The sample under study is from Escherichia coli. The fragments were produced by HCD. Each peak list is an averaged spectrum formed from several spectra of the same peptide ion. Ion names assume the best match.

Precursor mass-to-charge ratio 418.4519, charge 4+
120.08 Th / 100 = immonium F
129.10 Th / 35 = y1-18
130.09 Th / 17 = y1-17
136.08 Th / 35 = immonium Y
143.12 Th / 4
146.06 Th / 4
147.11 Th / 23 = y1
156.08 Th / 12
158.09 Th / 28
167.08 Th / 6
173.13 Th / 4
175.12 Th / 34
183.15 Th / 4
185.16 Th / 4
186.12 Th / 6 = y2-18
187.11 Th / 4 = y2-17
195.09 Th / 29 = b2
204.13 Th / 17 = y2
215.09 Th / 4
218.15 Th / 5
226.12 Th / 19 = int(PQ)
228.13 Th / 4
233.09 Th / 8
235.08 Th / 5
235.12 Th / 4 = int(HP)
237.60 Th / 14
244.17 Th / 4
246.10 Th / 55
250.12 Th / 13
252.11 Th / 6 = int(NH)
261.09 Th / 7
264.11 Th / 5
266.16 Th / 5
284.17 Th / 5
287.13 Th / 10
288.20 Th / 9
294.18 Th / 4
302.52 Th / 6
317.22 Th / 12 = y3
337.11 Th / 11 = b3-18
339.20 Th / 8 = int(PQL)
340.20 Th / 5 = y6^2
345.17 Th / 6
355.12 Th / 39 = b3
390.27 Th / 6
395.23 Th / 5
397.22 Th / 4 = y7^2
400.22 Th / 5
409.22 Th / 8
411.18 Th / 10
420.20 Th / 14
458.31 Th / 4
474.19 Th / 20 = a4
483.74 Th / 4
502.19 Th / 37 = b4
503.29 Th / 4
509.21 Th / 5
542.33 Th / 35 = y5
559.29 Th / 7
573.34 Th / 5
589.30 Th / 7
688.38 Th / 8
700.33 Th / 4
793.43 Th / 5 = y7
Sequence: HGC(cam)FVNYNHPQLGK (very high)
PTMs: carbamidomethylation on C3; Molecular formula: C74H107N23O20S; Source protein: Anaerobic glycerol-3-phosphate dehydrogenase subunit C (glpC, P0A996); Position in protein: 167-180; Stretches of unproven order: H1-G2, V5-Y7, P10-Q11